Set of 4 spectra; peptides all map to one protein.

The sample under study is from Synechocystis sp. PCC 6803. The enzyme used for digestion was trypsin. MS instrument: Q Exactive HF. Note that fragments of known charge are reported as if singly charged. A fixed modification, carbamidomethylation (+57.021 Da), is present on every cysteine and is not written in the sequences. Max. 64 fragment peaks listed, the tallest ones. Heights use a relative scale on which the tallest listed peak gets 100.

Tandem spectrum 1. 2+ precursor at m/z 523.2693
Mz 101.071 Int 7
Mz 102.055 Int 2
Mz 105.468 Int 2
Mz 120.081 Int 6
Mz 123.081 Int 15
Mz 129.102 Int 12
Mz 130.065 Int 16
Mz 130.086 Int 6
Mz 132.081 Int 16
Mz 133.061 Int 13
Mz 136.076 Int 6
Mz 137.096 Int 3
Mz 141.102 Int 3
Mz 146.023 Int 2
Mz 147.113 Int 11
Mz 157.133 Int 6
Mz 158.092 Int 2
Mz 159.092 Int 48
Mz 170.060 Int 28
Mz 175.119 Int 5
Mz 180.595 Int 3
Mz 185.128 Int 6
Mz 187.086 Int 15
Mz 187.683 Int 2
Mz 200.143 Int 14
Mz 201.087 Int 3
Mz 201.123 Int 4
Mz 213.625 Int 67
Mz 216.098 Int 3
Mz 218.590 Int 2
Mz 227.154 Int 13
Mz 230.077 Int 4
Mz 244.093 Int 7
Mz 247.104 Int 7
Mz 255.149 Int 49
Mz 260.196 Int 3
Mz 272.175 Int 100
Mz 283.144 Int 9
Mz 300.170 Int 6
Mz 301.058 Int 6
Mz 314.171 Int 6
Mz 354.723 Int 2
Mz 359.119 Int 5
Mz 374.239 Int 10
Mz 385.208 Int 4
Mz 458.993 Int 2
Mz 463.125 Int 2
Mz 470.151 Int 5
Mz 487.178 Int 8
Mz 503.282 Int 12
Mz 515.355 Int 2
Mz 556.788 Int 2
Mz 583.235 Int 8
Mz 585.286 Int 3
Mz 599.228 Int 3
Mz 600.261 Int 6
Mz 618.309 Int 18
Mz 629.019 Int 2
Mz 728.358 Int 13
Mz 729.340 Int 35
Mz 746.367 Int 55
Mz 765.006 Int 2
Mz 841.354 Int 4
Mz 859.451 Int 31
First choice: WIQDENIK
Est. probability: 0.99
Labelled peaks: y1 (147.113) | y2 (260.196) | y3 (374.239) | y4 (503.282) | y5 (618.309) | y6 (746.367) | y7 (859.451) | b2 (300.170) | y1-H2O (129.102) | y1-NH3 (130.086) | y6-H2O (728.358) | y6-NH3 (729.340) | a2 (272.175) | int(QD-CO) (216.098) | int(QD) (244.093) | int(DEN) (359.119) | int(QDEN) (487.178) | imm Q (101.071) | imm E (102.055) | imm W (159.092)

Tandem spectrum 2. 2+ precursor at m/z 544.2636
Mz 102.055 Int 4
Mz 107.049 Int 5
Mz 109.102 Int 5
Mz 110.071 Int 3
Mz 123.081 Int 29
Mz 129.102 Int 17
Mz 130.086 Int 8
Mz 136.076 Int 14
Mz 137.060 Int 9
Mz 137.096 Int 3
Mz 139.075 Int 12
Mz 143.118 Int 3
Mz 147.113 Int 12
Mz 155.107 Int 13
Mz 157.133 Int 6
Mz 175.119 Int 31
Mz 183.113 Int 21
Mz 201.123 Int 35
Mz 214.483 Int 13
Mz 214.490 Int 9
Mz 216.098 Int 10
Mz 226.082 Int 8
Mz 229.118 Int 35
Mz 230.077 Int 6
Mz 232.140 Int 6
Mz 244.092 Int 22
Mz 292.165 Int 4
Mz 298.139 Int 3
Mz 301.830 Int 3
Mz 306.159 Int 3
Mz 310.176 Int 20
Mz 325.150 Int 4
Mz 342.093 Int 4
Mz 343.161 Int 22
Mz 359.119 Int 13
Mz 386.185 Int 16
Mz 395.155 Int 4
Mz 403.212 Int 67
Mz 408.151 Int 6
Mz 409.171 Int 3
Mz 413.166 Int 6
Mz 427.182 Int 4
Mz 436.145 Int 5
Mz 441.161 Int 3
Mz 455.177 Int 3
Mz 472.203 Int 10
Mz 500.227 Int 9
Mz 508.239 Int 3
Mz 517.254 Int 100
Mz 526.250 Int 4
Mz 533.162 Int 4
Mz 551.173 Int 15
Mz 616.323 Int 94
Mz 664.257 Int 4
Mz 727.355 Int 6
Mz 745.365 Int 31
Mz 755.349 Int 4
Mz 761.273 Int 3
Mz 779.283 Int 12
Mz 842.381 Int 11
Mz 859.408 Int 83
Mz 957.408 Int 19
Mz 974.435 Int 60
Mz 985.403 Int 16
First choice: LDNEVNPMR
Est. probability: 0.99
Labelled peaks: y1 (175.119) | y2 (306.159) | y3 (403.212) | y4 (517.254) | y5 (616.323) | y6 (745.365) | y7 (859.408) | y8 (974.435) | b2 (229.118) | b3 (343.161) | b4 (472.203) | y3-NH3 (386.185) | y4-NH3 (500.227) | y6-H2O (727.355) | y7-NH3 (842.381) | y8-NH3 (957.408) | b3-H2O (325.150) | b4-NH3 (455.177) | a2 (201.123) | int(NE-CO) (216.098) | int(NE-H2O) (226.082) | int(DN) (230.077) | int(NE) (244.092) | int(DNE) (359.119) | imm E (102.055)

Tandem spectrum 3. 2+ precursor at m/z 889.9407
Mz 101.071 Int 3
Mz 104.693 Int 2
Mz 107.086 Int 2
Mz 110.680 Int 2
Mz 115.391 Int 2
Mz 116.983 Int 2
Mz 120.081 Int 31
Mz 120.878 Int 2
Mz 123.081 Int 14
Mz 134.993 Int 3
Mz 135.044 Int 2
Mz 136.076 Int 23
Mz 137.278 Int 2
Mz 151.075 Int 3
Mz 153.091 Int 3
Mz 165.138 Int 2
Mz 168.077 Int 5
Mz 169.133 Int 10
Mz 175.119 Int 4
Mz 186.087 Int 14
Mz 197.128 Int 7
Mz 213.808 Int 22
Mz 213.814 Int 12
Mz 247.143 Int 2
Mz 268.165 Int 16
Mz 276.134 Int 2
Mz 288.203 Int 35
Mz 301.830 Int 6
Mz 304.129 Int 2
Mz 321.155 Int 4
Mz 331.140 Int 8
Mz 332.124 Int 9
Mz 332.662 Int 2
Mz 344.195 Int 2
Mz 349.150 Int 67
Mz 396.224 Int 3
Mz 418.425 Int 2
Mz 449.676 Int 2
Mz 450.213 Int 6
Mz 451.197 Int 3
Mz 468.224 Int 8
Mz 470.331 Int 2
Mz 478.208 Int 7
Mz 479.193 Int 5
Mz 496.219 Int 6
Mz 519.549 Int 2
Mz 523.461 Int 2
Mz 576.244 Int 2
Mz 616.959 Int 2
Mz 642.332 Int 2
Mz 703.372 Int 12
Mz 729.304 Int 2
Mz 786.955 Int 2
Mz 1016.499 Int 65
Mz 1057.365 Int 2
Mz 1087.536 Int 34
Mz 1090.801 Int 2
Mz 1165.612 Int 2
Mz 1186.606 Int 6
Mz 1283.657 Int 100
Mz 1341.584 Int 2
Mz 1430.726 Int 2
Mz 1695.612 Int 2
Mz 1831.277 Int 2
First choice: QGYFPVAPTDTAQDIR
Est. probability: 0.99
Labelled peaks: y1 (175.119) | y2 (288.203) | y6 (703.372) | y9 (1016.499) | y10 (1087.536) | y11 (1186.606) | y12 (1283.657) | y12(2+) (642.332) | y13 (1430.726) | b2 (186.087) | b3 (349.150) | b4 (496.219) | b2-H2O (168.077) | b3-H2O (331.140) | b3-NH3 (332.124) | b4-H2O (478.208) | b4-NH3 (479.193) | b5-NH3 (576.244) | a1 (101.071) | a3 (321.155) | a4 (468.224) | int(PV-CO) (169.133) | int(PV) (197.128) | int(PVA) (268.165) | int(FPV) (344.195) | imm F (120.081) | imm Y (136.076)

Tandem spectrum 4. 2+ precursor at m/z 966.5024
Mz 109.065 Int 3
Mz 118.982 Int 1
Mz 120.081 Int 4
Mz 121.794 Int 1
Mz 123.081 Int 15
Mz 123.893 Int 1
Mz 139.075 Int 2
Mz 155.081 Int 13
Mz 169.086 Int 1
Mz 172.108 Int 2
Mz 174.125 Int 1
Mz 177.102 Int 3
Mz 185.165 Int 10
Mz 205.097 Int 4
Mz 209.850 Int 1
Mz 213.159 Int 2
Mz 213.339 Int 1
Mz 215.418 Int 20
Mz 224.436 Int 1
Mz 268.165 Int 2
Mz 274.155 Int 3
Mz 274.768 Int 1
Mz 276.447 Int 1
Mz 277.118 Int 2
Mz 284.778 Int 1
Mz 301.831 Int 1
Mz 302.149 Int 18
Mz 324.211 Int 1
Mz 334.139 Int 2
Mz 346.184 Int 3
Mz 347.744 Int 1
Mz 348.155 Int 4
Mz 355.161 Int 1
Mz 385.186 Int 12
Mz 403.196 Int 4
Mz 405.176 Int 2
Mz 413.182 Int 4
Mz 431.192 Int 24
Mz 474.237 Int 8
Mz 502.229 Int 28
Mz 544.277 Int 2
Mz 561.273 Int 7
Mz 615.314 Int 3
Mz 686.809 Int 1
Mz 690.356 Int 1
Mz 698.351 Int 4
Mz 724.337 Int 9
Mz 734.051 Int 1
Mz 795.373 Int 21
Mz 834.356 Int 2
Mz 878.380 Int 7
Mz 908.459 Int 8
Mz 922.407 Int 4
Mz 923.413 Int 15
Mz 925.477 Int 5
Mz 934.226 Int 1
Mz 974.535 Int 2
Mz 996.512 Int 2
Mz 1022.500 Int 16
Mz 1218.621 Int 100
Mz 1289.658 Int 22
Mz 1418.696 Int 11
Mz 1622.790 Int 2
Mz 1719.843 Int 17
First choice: LVPGFEAPVNLAYSQGNR
Est. probability: 0.99
Labelled peaks: y3 (346.184) | y4 (474.237) | y5 (561.273) | y6 (724.337) | y7 (795.373) | y8 (908.459) | y9 (1022.500) | y11 (1218.621) | y12 (1289.658) | y13 (1418.696) | y15 (1622.790) | y16 (1719.843) | b2 (213.159) | a2 (185.165) | int(PG) (155.081) | int(GF-CO) (177.102) | int(GF) (205.097) | int(APV) (268.165) | int(FE) (277.118) | int(PGF) (302.149) | int(GFE) (334.139) | int(FEA) (348.155) | int(GFEA) (405.176) | int(PGFE) (431.192) | int(PGFEA) (502.229) | imm F (120.081)

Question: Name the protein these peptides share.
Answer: Glutamine synthetase (glnA, P77961).

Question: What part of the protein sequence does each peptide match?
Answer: WIQDENIK (11-18), QGYFPVAPTDTAQDIR (180-195), LVPGFEAPVNLAYSQGNR (325-342), LDNEVNPMR (451-459).

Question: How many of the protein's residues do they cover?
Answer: 11% of the sequence (51 out of 473 residues).